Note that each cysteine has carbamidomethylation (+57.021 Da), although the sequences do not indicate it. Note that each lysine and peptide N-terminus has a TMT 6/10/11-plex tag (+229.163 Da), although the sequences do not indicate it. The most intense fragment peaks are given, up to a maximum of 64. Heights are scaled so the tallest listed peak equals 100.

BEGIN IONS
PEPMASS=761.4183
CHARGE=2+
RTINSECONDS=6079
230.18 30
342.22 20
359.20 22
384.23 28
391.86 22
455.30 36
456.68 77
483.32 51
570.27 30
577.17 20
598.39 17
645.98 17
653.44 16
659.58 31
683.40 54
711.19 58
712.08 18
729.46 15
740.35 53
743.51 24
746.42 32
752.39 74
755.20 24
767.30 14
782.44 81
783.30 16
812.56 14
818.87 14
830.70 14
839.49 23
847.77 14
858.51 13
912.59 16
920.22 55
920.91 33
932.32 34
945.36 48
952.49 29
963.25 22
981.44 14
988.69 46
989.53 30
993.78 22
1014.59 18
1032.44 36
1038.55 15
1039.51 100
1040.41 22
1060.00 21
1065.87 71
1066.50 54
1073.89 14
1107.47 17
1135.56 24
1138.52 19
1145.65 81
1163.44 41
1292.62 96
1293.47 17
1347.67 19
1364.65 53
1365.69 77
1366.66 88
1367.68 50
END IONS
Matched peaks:
y3 +PSR: 359.20
y5 +SM: 577.17
y6 +Y: 740.35
y7 +V: 839.49
y8 +L: 952.49
y9 +S: 1039.51
y10 +V: 1138.52
y11^2 +G: 598.39
b2 +PG: 384.23
b3 +V: 483.32
b4 +S: 570.27
b5 +L: 683.40
b6 +V: 782.44
b7 +Y: 945.36
b8 +S: 1032.44
b9 +M: 1163.44
b11 +PS: 1347.67
y3-17: 342.22
b8-18: 1014.59
b9-18: 1145.65
a3: 455.30
a9: 1135.56
precursor-18^2: 752.39
b6 isotope: 783.30
y9 isotope: 1040.41
Proposed sequence: PGVSLVYSMPSR
Confidence: 99%
PTMs: only the fixed ones | Elemental formula: C65[13C]4H113N16[15N]O19S | Calculated monoisotopic mass: 1520.8224 Da | Precursor mass error: -0.2 ppm | Intensity explained: 43% | Species: Homo sapiens | Neutral mass: 1520.822 Da | Order taken from the database: P10-S11

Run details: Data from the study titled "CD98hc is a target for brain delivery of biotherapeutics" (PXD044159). This one is from Homo sapiens. The proteins were cleaved with trypsin. Spectra were recorded on Orbitrap Fusion using CID fragmentation. Fragment tolerance: 0.5 m/z.